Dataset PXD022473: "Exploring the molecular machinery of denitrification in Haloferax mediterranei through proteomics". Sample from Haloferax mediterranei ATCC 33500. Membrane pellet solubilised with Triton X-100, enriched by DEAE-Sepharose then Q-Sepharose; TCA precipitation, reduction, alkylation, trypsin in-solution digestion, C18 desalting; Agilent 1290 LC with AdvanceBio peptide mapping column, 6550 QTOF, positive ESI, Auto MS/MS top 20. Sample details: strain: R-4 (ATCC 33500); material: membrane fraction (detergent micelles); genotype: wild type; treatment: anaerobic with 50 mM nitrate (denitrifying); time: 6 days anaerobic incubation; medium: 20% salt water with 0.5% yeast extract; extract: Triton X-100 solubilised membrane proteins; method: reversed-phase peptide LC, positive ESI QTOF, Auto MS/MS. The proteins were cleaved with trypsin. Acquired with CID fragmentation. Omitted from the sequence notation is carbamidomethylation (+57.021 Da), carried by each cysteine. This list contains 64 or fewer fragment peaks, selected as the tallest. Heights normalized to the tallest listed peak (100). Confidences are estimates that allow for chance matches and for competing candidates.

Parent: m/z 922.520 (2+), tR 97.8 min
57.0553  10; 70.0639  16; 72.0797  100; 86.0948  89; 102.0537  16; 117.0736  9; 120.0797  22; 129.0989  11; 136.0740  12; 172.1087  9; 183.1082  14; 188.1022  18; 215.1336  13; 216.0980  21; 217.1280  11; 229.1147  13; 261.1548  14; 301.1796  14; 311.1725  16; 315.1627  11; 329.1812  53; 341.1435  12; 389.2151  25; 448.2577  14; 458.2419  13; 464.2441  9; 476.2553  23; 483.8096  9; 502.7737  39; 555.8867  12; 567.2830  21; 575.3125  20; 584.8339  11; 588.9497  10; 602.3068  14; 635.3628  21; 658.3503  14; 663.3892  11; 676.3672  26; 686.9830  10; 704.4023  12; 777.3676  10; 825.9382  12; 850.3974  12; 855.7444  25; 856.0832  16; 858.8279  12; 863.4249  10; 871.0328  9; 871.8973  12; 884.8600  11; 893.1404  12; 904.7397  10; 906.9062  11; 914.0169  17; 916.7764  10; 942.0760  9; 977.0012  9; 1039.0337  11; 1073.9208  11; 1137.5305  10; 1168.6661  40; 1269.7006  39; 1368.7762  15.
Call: NTLFVTPNSVVALVGAGGK (good)
Chemical formula: C83H138N22O25
Calculated monoisotopic mass: 1843.0203 Da
Matched intensity: 55%
Cleavages seen: 7 of 18
From protein: Transcriptional regulator (HFX_2853, I3R8G3)
Residues: 96-114
Taxon: Haloferax mediterranei
Neutral mass: 1843.025 Da
Residues the ladder does not order: N1-T2, P7-V14, G15-A16, G17-K19
Explained peaks:
- 70.0639: immonium P
- 72.0797: immonium V
- 86.0948: immonium L/I
- 120.0797: immonium F
- 188.1022: a2
- 216.0980: b2
- 261.1548: y3
- 311.1725: b3-H2O
- 315.1627: y4-NH3
- 329.1812: b3
- 389.2151: y5
- 448.2577: a4
- 458.2419: b4-H2O
- 476.2553: b4
- 575.3125: b5
- 584.8339: y13^2+
- 635.3628: y14^2+
- 658.3503: b6-H2O
- 676.3672: b6
- 914.0169: p-NH3^2+
- 1168.6661: y13
- 1269.7006: y14
- 1368.7762: y15